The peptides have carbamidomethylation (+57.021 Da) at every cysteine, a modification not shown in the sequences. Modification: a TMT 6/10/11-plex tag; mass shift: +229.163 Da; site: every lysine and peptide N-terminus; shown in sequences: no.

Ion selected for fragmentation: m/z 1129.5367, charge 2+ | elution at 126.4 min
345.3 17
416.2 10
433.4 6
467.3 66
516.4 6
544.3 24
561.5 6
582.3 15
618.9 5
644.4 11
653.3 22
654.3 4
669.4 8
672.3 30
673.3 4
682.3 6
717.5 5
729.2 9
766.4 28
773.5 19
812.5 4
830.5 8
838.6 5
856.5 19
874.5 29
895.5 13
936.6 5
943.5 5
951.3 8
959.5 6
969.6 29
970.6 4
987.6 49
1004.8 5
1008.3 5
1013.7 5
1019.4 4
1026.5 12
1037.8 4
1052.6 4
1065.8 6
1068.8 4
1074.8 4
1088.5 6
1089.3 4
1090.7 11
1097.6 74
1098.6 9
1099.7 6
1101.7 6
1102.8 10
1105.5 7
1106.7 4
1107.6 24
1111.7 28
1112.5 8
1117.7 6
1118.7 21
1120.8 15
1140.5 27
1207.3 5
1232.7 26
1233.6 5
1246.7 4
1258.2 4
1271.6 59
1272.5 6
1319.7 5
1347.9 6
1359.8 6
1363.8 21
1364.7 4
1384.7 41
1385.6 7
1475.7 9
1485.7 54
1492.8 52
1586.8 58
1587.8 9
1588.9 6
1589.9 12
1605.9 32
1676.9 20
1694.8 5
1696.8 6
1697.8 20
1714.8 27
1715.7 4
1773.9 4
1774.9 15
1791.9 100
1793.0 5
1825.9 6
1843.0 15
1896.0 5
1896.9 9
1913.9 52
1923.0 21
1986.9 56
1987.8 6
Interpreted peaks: {"y3": 467.3, "y4": 582.3, "y5": 653.3, "y6": 766.4, "y7": 895.5, "y8": 1026.5, "y9": 1140.5, "y10": 1271.6, "y11": 1384.7, "y12": 1485.7, "y13": 1586.8, "y14": 1714.8, "y15": 1843.0, "y16": 1913.9, "b1": 345.3, "b2": 416.2, "b3": 544.3, "b4": 672.3, "b5": 773.5, "b6": 874.5, "b7": 987.6, "b8": 1118.7, "b9": 1232.7, "b10": 1363.8, "b11": 1492.8, "b12": 1605.9, "b13": 1676.9, "b14": 1791.9, "y14-H2O": 1696.8, "y14-NH3": 1697.8, "y15-NH3": 1825.9, "y16-H2O": 1896.0, "y16-NH3": 1896.9, "b6-H2O": 856.5, "b7-H2O": 969.6, "b8-NH3": 1101.7, "b11-NH3": 1475.7, "b14-H2O": 1773.9, "b14-NH3": 1774.9, "a3": 516.4, "a4": 644.4, "a7": 959.5, "p-H2O^2": 1120.8, "y5 M+1": 654.3, "b4 M+1": 673.3, "b9 M+1": 1233.6, "y10 M+1": 1272.5, "b10 M+1": 1364.7, "y11 M+1": 1385.6, "y13 M+1": 1587.8, "y14 M+1": 1715.7, "b14 M+1": 1793.0}
Rank 1: DAQQTTLMNMEIADYER (confidence 99%)
Modifications: only the fixed ones
Chemical formula: C91[13C]4H153N24[15N]O34S2
Backbone bonds with an ion: 14 of 16
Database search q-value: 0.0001
Protein: GRIP and coiled-coil domain-containing protein 2 (GCC2, Q8IWJ2)
Organism: Homo sapiens
Residues whose order the peaks leave open: Y15-R17

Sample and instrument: Derived from Homo sapiens. Conditions of this sample: run type: fraction series; strain: Jurkat; material: cells; health: T-cell acute lymphoblastic leukemia cell line; time: 4 hours; tmt channels: vehicle (DMSO) x3, ALV1 1 µM, ALV2 1 µM; fraction: 12. The digesting enzyme was trypsin. Tandem mass spectra were obtained on Orbitrap Fusion Lumos by means of CID fragmentation. The fragment scans are low resolution (about ±0.5 m/z).